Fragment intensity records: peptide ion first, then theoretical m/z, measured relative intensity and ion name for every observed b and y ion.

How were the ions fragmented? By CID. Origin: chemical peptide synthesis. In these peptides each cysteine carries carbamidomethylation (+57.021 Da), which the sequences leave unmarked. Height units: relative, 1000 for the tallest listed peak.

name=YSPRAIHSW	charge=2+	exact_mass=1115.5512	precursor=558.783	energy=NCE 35
Product m/z	Height	label
205.097	276	y1
251.103	80	b2
252.632	23	b4++
271.640	11	y4++
288.150	34	b5++
292.129	494	y2
307.158	11	y5++
348.155	34	b3
385.209	34	y6++
413.222	552	b7++
429.188	448	y3
433.735	506	y7++
456.738	1000	b8++
477.251	126	y8++
504.257	103	b4
542.272	575	y4
575.294	69	b5
613.309	57	y5
688.378	345	b6
769.410	34	y6
825.437	598	b7
866.463	172	y7
912.469	92	b8
//

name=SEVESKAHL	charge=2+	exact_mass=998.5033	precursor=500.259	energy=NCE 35
Product m/z	Height	label
217.082	580	b2
269.161	70	y2
278.166	10	y5++
316.150	190	b3
340.198	80	y3
342.687	40	y6++
392.222	1000	y7++
434.712	850	b8++
445.193	150	b4
456.743	80	y8++
468.293	230	y4
532.225	10	b5
555.325	440	y5
660.320	40	b6
684.367	600	y6
731.357	70	b7
783.436	520	y7
868.416	40	b8
//

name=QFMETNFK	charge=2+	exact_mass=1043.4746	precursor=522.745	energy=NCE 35
Product m/z	Height	label
276.134	100	b2
294.181	110	y2
385.181	380	y6++
407.175	40	b3
408.224	210	y3
458.715	20	y7++
509.272	1000	y4
638.314	550	y5
751.308	20	b6
769.355	310	y6
916.423	20	y7
//

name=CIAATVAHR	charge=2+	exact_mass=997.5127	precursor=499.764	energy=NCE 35
Product m/z	Height	label
175.119	40	y1
274.122	250	b2
312.178	80	y2
327.688	30	y6++
345.159	250	b3
363.206	60	y7++
383.215	190	y3
416.196	90	b4
419.748	30	y8++
482.283	280	y4
517.244	40	b5
583.331	320	y5
616.312	20	b6
654.368	330	y6
687.349	20	b7
725.405	1000	y7
824.408	60	b8
//

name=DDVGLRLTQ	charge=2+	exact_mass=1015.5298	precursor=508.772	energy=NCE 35
Product m/z	Height	label
147.076	110	y1
231.061	70	b2
248.124	170	y2
328.672	90	b6++
330.130	250	b3
344.211	180	y6++
361.208	100	y3
385.214	50	b7++
387.151	90	b4
393.745	470	y7++
435.738	230	b8++
451.259	480	y8++
500.235	1000	b5
517.309	420	y4
630.393	180	y5
656.336	980	b6
687.415	960	y6
769.420	320	b7
786.483	120	y7
870.468	730	b8
//

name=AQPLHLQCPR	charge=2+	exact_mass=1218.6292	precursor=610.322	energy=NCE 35
Product m/z	Height	label
200.103	30	b2
405.706	80	y6++
410.240	10	b4
432.202	30	y3
510.774	1000	y8++
547.299	30	b5
560.261	60	y4
660.383	30	b6
673.345	80	y5
788.441	20	b7
810.404	100	y6
923.488	10	y7
948.472	10	b8
1020.541	230	y8
//

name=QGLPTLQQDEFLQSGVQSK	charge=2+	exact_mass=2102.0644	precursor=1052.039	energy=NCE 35
Product m/z	Height	label
362.203	30	y3
461.272	20	y4
518.293	60	y5
605.325	170	y6
610.356	20	b6
683.336	40	y12++
733.384	110	y7
738.414	20	b7
846.468	150	y8
866.473	20	b8
902.957	1000	y16++
959.499	170	y17++
981.500	30	b9
988.010	20	y18++
993.536	140	y9
1110.543	20	b10
1122.579	130	y10
1237.606	170	y11
1257.611	20	b11
1365.664	200	y12
1370.695	40	b12
1493.723	190	y13
1498.754	40	b13
1606.807	60	y14
1707.855	20	y15
1741.875	20	b16
1804.908	80	y16
//

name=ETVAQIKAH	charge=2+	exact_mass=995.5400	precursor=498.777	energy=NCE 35
Product m/z	Height	label
156.077	879	y1
227.114	301	y2
231.098	133	b2
234.650	48	y4++
298.679	108	y5++
330.166	120	b3
334.198	265	y6++
355.209	735	y3
383.732	892	y7++
385.724	84	b7++
401.203	169	b4
421.243	193	b8++
434.256	554	y8++
468.293	832	y4
529.262	72	b5
596.352	482	y5
642.346	217	b6
667.389	1000	y6
766.457	325	y7
770.441	72	b7
841.478	747	b8
867.505	181	y8
//

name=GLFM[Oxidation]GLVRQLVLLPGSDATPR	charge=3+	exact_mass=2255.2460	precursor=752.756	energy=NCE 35
Product m/z	Height	label
272.172	10	y2
400.698	60	y8++
457.241	20	y9++
559.283	20	y5
566.321	40	b10++
615.855	130	b11++
646.315	20	y6
672.397	260	b12++
703.337	30	y7
728.939	1000	b13++
734.391	80	b7
777.465	20	b14++
800.390	620	y8
805.976	20	b15++
849.492	20	b16++
913.474	50	y9
942.524	40	b18++
993.048	120	b19++
1026.558	60	y10
1043.578	10	y19++
1125.626	10	y11
1343.787	10	b12
1456.871	30	b13
//

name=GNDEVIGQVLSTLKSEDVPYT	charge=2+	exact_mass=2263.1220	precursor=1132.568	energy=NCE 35
Product m/z	Height	label
380.182	341	y3
479.250	44	y4
628.294	11	b6
810.352	22	y7
813.374	22	b8
875.467	11	y16++
893.447	33	b17++
912.442	55	b9
938.447	121	y8
942.981	132	b18++
989.523	11	y18++
991.507	33	b19++
1025.526	77	b10
1051.531	55	y9
1073.039	110	b20++
1104.057	22	y20++
1112.558	33	b11
1152.578	44	y10
1213.606	22	b12
1239.610	132	y11
1326.690	77	b13
1352.694	88	y12
1451.763	33	y13
1454.785	33	b14
1636.843	55	y15
1670.859	33	b16
1749.927	33	y16
1785.886	55	b17
1884.955	1000	b18
//